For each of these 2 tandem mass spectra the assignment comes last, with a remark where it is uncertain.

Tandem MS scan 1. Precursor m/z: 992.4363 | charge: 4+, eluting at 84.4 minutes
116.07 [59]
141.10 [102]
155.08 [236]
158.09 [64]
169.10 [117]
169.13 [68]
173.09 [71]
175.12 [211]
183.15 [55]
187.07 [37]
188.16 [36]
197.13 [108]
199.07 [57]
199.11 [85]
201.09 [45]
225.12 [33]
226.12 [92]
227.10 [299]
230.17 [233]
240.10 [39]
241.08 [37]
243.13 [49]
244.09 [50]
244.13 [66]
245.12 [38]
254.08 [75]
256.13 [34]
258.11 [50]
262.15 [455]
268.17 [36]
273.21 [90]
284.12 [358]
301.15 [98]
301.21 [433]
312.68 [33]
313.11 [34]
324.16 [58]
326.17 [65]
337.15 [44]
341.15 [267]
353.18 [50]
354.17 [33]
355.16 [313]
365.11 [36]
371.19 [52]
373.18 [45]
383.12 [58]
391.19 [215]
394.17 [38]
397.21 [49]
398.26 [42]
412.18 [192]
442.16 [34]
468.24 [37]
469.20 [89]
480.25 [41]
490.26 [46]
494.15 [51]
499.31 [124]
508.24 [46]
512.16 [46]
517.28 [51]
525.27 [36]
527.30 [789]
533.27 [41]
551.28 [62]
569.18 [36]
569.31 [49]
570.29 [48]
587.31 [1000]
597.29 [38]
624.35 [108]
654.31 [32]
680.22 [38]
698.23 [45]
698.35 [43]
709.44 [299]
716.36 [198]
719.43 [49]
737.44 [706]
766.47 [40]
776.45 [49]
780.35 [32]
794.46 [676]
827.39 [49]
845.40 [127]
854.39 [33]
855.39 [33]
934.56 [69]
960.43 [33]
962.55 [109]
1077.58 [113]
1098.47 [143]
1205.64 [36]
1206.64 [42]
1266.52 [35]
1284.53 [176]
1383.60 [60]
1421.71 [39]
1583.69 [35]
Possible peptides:
1. [TMT6plex]-APEPLGPADQSELGPEQLEAEVGES[Phospho]S[Phospho]DEEPVESR (0.80)
2. [TMT6plex]-APEPLGPADQS[Phospho]ELGPEQLEAEVGES[Phospho]SDEEPVESR (0.10)
3. [TMT6plex]-APEPLGPADQS[Phospho]ELGPEQLEAEVGESS[Phospho]DEEPVESR (0.05)
Precursor neutral mass: 3965.716 Da
Peak labels (best match): {"int. PA-28": 141.10, "int. GP": 155.08, "y_1-17": 158.09, "int. PA": 169.10, "int. PV-28": 169.13, "int. EA-28": 173.09, "y_1": 175.12, "int. AD": 187.07, "int. PV": 197.13, "int. PE-28": 199.11, "int. EA": 201.09, "int. EL-18": 225.12, "int. GPA": 226.12, "int. PE": 227.10, "tag ion": 230.17, "int. EQ-18": 240.10, "int. EL": 243.13, "int. DQ": 244.09, "y_2-17": 245.12, "int. EQ": 258.11, "y_2": 262.15, "int. PLG": 268.17, "a_1": 273.21, "int. PAD": 284.12, "b_1": 301.21, "int. PEP": 324.16, "int. EPV": 326.17, "int. PEQ-18": 337.15, "int. GPAD": 341.15, "int. EQL-18": 353.18, "int. PEQ": 355.16, "int. EQL": 371.19, "y_3-18": 373.18, "y_3": 391.19, "int. EPLG": 397.21, "b_2": 398.26, "int. PADQ": 412.18, "int. PEQL": 468.24, "y_4": 490.26, "a_3": 499.31, "b_3": 527.30, "int. PLGPAD": 551.28, "y_5-18": 569.31, "y_5-17": 570.29, "y_5": 587.31, "int. PEQLE": 597.29, "b_4": 624.35, "y_6-18": 698.35, "a_5": 709.44, "y_6": 716.36, "b_5-18": 719.43, "b_5": 737.44, "a_6": 766.47, "b_6-18": 776.45, "b_6": 794.46, "y_7-18": 827.39, "y_7": 845.40, "a_8": 934.56, "y_8": 960.43, "b_8": 962.55, "b_9": 1077.58, "b_10": 1205.64, "b_10 13C": 1206.64, "b_12": 1421.71}

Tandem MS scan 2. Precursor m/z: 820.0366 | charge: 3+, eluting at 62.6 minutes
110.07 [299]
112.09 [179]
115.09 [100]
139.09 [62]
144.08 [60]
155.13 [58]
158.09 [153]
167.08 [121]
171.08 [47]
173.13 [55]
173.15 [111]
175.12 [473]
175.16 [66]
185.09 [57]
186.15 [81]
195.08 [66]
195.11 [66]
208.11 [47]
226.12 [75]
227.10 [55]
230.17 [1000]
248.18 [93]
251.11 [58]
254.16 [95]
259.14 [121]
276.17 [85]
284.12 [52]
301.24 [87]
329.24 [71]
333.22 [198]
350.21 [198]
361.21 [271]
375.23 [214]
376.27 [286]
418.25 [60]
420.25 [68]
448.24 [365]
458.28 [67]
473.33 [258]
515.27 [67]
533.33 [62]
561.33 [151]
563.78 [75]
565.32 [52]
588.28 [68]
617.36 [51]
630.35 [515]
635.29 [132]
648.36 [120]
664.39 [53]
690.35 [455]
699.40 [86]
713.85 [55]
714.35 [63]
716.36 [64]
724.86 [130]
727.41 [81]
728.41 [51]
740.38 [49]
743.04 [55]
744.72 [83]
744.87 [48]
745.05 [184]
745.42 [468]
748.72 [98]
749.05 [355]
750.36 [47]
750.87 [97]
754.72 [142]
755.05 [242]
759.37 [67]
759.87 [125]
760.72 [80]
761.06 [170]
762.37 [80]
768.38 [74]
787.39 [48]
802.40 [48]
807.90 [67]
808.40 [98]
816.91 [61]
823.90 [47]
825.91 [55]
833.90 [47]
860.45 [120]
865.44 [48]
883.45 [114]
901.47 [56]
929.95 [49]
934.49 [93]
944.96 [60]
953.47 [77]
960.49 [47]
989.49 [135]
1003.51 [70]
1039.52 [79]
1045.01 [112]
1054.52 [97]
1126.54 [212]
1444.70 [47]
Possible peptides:
1. [TMT6plex]-MSLS[Phospho]PSS[Phospho]PRHEDQLEVTR (0.55)
2. [TMT6plex]-MSLSPS[Phospho]S[Phospho]PRHEDQLEVTR (0.40)
Precursor neutral mass: 2457.088 Da
Peak labels (best match): {"Imm-H": 110.07, "Imm-R-17": 112.09, "y_1-17": 158.09, "y_1": 175.12, "tag ion": 230.17, "y_2-17": 259.14, "y_2": 276.17, "a_1": 333.22, "b_1": 361.21, "y_3": 375.23, "a_2": 420.25, "b_2": 448.24, "a_3": 533.33, "b_3": 561.33, "y_9^2": 563.78, "y_5": 617.36, "b_4-98": 630.35, "int. PRHED": 635.29, "y_11^2": 690.35, "y_12-98^2": 724.86, "y_6": 745.42, "y_13-98^2": 768.38, "y_14-98^2": 816.91, "y_7": 860.45, "y_8": 989.49, "y_9": 1126.54}

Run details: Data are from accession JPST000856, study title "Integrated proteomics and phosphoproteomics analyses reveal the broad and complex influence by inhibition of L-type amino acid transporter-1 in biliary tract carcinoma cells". The sample originates from Homo sapiens. Proteolytic enzyme: trypsin. Analysis was carried out on Q Exactive.